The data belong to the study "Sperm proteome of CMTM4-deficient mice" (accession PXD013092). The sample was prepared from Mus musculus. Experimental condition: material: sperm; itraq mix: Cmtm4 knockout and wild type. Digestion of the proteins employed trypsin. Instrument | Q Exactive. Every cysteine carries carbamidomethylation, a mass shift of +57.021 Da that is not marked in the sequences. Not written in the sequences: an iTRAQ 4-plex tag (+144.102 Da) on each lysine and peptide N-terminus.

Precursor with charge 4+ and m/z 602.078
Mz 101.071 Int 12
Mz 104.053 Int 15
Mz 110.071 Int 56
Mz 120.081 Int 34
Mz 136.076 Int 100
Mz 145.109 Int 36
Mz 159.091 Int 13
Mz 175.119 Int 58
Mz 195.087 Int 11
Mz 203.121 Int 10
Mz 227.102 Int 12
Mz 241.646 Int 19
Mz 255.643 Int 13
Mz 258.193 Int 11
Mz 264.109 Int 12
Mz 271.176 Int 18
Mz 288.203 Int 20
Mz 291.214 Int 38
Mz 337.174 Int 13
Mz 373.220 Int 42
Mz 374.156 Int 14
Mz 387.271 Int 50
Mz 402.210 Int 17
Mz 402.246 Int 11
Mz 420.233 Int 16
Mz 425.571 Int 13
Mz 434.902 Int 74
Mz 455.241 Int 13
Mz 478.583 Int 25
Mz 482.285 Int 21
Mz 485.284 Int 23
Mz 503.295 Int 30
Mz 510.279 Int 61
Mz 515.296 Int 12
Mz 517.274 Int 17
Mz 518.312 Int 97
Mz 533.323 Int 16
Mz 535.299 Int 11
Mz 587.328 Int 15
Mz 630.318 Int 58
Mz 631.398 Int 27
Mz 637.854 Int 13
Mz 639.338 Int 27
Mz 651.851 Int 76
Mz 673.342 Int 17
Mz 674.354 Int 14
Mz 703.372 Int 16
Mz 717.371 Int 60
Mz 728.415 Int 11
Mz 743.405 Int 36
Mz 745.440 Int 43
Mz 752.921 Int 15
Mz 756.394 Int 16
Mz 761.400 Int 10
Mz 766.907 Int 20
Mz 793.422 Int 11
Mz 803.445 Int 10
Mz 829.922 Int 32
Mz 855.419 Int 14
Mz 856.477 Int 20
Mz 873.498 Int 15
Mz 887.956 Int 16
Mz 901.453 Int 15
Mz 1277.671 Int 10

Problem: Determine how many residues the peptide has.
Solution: 17 residues in total.

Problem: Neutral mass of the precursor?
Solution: Taking the proton mass 1.00728 off the m/z and then multiplying by 4 gives 2404.283 Da.

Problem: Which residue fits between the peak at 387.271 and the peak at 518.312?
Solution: The gap equals 131.041 and corresponds to methionine (M), which has a residue mass of 131.040.

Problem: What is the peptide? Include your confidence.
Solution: IDHYLDKEMVQNLMVLR
Confidence in the match: confident, 99%

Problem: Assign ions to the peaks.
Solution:
  175.119 y1
  288.203 y2
  387.271 y3
  518.312 y4
  631.398 y5
  745.440 y6
  873.498 y7
  752.921 y11^2
  258.193 b1
  373.220 b2
  510.279 b3
  255.643 b3^2
  673.342 b4
  337.174 b4^2
  901.453 b6
  587.328 b7^2
  651.851 b8^2
  434.902 b8^3
  717.371 b9^2
  478.583 b9^3
  766.907 b10^2
  887.956 b12^2
  271.176 y2-NH3
  728.415 y6-NH3
  856.477 y7-NH3
  482.285 a3
  402.246 KE internal
  517.274 DKE internal
  101.071 imm Q
  104.053 imm M
  110.071 imm H
  136.076 imm Y
  145.109 whole tag

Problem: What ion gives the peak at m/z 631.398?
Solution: What appears at m/z 631.398 is y5, namely the last 5 residues (LMVLR), charge 1+.

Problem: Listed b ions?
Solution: b1, b2, b3, b4, b6, b7, b8, b9, b10 and b12.